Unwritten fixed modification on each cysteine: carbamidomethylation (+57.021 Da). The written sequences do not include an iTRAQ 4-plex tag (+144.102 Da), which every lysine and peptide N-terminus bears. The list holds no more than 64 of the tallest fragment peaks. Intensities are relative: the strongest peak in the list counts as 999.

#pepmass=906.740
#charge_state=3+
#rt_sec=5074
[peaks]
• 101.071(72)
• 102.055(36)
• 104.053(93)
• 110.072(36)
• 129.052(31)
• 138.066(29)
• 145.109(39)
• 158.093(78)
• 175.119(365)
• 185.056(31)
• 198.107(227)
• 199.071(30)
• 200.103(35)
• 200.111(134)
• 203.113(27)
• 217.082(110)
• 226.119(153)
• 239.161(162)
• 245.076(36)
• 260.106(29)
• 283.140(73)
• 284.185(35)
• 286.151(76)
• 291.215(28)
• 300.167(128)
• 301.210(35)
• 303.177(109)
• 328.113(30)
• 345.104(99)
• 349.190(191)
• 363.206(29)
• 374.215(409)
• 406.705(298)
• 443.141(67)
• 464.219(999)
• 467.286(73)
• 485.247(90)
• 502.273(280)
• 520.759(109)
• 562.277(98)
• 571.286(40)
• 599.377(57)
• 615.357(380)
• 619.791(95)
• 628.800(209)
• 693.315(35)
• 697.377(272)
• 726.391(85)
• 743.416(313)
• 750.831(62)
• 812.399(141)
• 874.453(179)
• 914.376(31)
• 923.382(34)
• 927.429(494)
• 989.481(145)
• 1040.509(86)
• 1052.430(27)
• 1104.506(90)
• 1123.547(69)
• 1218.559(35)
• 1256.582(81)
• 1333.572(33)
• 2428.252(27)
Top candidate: RPSPDDDLTDEDNDDMQLQAQR (99%)
Elemental formula: C105[13C]3H172N33[15N]O46S
Calculated monoisotopic mass: 2717.1957 Da
Explained intensity: 85%
Backbone bonds with an ion: 18 of 21
Taxon: Mus musculus
Measured neutral mass: 2717.198 Da
Residues whose order the peaks leave open: P2-D5
Labelled peaks:
464.219: b7(2+)
927.429: b7
374.215: y3
615.357: y5
175.119: y1
743.416: y6
406.705: b6(2+)
502.273: y4
697.377: b5
628.800: b10(2+)
349.190: b5(2+)
874.453: y7
989.481: y8
812.399: b6
217.082: internal TD
303.177: y2
520.759: b8(2+)
345.104: internal DND
562.277: b9-H2O(2+)
619.791: b10-H2O(2+)
104.053: imm(M)
1104.506: y9
485.247: y4-NH3
1040.509: b8
726.391: y6-NH3
1256.582: b10
158.093: y1-NH3
286.151: y2-NH3
467.286: b3-H2O
101.071: imm(Q)
1123.547: b9-H2O
443.141: internal PDDD
750.831: b12(2+)
571.286: b9(2+)
145.109: intact tag
102.055: imm(E)
245.076: internal DE
693.315: b11(2+)
200.103: internal QA
1218.559: y10
301.210: b1
1333.572: y11
914.376: b15-NH3(2+)
199.071: internal TD-H2O
328.113: internal PDD
260.106: internal MQ
1052.430: b17(2+)

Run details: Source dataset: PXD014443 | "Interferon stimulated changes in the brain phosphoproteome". This sample is of Mus musculus origin. Proteolysis: trypsin. The spectra were recorded on Q Exactive.